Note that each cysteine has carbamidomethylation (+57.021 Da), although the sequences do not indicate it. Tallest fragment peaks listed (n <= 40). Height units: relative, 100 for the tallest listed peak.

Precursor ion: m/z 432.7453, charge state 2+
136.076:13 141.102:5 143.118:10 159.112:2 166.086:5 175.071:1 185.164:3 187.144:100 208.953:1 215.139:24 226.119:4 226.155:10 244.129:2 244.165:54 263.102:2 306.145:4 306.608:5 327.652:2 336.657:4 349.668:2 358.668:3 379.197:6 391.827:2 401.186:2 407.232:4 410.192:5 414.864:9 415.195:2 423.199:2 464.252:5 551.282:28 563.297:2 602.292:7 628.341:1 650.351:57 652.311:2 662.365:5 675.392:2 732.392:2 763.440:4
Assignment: TLVSGYPK
Assignment confidence: 0.99
Competing matches: none
Formula: C40H65N9O12
Error: +0.9 ppm
Share of listed intensity explained: 76%
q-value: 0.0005
Termini: one end was not made by the enzyme
Order taken from the database: P7-K8
Identified fragments:
136.076 13 imm. Y
141.102 5 unknown
143.118 10 unknown
159.112 2 unknown
166.086 5 unknown
175.071 1 unknown
185.164 3 unknown
187.144 100 a2
208.953 1 unknown
215.139 24 b2
226.119 4 internal-VSG-H2O
226.155 10 y2-H2O
244.129 2 internal-VSG
244.165 54 y2
263.102 2 unknown
306.145 4 unknown
306.608 5 unknown
327.652 2 unknown
336.657 4 unknown
349.668 2 unknown
358.668 3 unknown
379.197 6 unknown
391.827 2 unknown
401.186 2 unknown
407.232 4 y3
410.192 5 unknown
414.864 9 unknown
415.195 2 unknown
423.199 2 unknown
464.252 5 y4
551.282 28 y5
563.297 2 unknown
602.292 7 unknown
628.341 1 unknown
650.351 57 y6
652.311 2 unknown
662.365 5 unknown
675.392 2 unknown
732.392 2 unknown
763.440 4 y7

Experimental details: Cleaved with chymotrypsin. Spectra were recorded on Q Exactive using HCD fragmentation.